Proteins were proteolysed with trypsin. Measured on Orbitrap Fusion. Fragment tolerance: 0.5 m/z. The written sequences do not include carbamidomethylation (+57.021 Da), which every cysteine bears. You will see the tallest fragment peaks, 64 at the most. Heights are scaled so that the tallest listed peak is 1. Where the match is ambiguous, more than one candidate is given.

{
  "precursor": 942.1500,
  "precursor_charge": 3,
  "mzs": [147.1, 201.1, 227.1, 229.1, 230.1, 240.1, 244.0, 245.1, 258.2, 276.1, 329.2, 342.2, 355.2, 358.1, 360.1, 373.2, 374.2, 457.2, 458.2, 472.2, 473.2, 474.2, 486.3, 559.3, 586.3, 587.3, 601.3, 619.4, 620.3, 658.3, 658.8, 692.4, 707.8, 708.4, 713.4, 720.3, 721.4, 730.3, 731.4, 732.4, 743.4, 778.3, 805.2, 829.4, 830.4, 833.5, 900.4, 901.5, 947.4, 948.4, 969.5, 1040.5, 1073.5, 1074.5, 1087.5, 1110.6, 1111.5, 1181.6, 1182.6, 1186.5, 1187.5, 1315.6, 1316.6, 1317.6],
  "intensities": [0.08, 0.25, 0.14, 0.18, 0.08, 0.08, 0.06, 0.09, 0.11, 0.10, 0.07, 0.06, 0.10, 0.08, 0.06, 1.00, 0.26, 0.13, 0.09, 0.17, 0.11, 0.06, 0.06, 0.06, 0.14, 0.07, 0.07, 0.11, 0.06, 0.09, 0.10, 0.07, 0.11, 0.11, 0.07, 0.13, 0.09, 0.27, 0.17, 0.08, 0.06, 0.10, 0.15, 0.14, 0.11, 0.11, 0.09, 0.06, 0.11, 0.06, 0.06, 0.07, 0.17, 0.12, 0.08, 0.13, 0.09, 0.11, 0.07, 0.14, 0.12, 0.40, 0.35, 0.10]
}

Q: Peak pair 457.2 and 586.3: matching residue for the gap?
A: Here the gap is 129.1, a match for glutamate (E) with its residue mass of 129.0.

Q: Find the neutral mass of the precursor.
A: It is 2823.428 Da, since (m/z − 1.00728) × 3 gives that value.

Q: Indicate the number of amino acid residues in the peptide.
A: The peptide is 25 residues long.

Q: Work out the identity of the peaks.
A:
147.1 y(1) +K
276.1 y(2) +E
373.2 y(3) +P
472.2 y(4) +V
619.4 y(5) +F
720.3 y(6) +T
833.5 y(7) +L
947.4 y(8) +N
1110.6 y(9) +Y
1181.6 y(10) +A
229.1 b(2) +DI
342.2 b(3) +L
457.2 b(4) +D
586.3 b(5) +E
1073.5 b(9)
1186.5 b(10) +L
1315.6 b(11) +E
658.8 b(11) 2+
707.8 b(12) 2+ +V
743.4 b(13) 2+ +A
258.2 y(2)-H2O
355.2 y(3)-H2O
601.3 y(5)-H2O
201.1 a(2)
374.2 y(3) iso1
948.4 y(8) iso1
1074.5 b(9) iso1
1111.5 y(9) iso1
1182.6 y(10) iso1
1187.5 b(10) iso1
1316.6 b(11) iso1

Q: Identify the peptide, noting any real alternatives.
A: DILDEPFKDLEVASAAYNLTFVPEK
How sure: confident

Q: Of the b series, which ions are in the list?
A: b2, b3, b4, b5, b9, b10, b11, b12 and b13.

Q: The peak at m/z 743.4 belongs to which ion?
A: m/z 743.4 corresponds to b(13) 2+, i.e. the first 13 residues (DILDEPFKDLEVA), charge 2+.